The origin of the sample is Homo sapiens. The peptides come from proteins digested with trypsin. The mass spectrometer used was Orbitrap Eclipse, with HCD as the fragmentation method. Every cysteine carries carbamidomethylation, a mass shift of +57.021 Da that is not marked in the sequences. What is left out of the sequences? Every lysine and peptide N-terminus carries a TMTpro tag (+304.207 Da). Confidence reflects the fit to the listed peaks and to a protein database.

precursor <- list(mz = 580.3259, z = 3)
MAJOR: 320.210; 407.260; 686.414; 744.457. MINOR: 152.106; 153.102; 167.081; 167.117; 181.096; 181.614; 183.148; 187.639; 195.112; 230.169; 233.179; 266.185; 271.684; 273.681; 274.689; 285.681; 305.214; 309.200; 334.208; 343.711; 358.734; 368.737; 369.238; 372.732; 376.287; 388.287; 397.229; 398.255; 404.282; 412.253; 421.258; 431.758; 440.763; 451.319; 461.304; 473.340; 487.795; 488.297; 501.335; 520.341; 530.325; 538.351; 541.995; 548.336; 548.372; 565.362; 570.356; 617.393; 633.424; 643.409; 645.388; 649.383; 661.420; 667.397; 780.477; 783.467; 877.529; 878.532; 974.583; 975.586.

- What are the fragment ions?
  451.319 [y1], 538.351 [y2], 667.397 [y3], 780.477 [y4], 877.529 [y5], 974.583 [y6], 487.795 [y6++], 501.335 [b2], 520.341 [y2-H2O], 649.383 [y3-H2O], 570.356 [b3-H3PO4], 473.340 [a2], 305.214 [intact tag], 878.532 [y5 isotope]

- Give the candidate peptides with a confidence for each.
  1. PVS(ph)PPPIESK	0.99

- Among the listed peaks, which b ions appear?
  b2.

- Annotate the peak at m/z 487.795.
  m/z 487.795 is identified as y6++, representing the last 6 residues (PPIESK), charge 2+.